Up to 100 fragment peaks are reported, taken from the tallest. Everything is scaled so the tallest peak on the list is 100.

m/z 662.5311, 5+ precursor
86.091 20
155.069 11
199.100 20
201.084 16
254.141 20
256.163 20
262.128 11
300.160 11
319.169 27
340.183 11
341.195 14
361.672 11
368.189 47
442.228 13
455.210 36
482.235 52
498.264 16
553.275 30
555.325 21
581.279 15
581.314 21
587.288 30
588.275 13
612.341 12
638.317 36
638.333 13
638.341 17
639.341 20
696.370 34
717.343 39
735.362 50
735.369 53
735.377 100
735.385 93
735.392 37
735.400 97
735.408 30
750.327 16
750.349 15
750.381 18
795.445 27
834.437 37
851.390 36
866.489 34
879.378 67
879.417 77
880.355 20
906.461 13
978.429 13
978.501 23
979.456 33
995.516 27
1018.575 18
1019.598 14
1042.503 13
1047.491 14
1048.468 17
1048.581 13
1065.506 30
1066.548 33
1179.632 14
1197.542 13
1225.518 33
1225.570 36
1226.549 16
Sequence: SLRDDYEVSC[+57.0215]PELDQLVEAALAVPGVYGSR (fairly confident, 90%)
Protein: Galactokinase (GALK1, P51570)
Order not fixed by the main ion series: S1-D5, V8-S9, P11-A20, L21-A22, G28-R30
Matched peaks: y(3) (319.169), y(7)²⁺ (368.189), y(4) (482.235), y(5) (581.314), b(5) (587.288), y(6) (638.333), y(7) (735.377), b(6) (750.349), y(8) (834.437), a(7) (851.390), b(7) (879.378), y(10) (1018.575), b(9)-H2O (1047.491), b(9)-NH3 (1048.468), b(9) (1065.506), b(10) (1225.518)

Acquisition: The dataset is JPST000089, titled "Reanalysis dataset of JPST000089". The sample originates from Homo sapiens. Experimental condition: strain: TIG-120; material: dermal fibroblast cells. Proteolysis was carried out with trypsin. The instrument was TripleTOF 5600.